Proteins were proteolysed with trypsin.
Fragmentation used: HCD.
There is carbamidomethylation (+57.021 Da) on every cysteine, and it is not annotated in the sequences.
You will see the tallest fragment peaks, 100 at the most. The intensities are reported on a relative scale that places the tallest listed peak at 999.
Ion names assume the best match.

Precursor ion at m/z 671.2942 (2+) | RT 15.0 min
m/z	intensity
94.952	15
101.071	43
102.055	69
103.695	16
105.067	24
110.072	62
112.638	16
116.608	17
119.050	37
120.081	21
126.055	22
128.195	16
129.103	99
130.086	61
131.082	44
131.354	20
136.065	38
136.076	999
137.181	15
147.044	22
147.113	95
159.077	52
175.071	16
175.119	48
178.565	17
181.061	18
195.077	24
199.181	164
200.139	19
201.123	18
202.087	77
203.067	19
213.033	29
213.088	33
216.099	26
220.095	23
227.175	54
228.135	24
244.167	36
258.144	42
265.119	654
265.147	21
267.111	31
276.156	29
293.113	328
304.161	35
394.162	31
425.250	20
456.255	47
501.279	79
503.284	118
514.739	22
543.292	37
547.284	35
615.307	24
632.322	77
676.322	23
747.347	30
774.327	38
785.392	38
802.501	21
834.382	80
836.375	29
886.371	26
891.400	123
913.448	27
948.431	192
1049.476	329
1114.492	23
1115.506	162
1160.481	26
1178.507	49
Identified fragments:
147.113 → y1 +K
276.156 → y2 +E
503.284 → y4 +NL
632.322 → y5 +E
747.347 → y6 +D
834.382 → y7 +S
891.400 → y8 +G
948.431 → y9 +G
1049.476 → y10 +T
1178.507 → y11 +E
293.113 → b2 +YE
394.162 → b3 +T
129.103 → y1-18
130.086 → y1-17
258.144 → y2-18
615.307 → y5-17
265.119 → a2
131.082 → TG-28 internal
159.077 → TG internal
175.071 → SD-28 internal
200.139 → NL-28 internal
203.067 → SD internal
216.099 → TGG internal
228.135 → NL internal
102.055 → immonium E
136.076 → immonium Y
Proposed peptide: YETGGSDENLEK (high, 99%)
Modified residues: none | Formula: C55H84N14O25 | Explained intensity: 69% | Bonds covered: 10 of 11 | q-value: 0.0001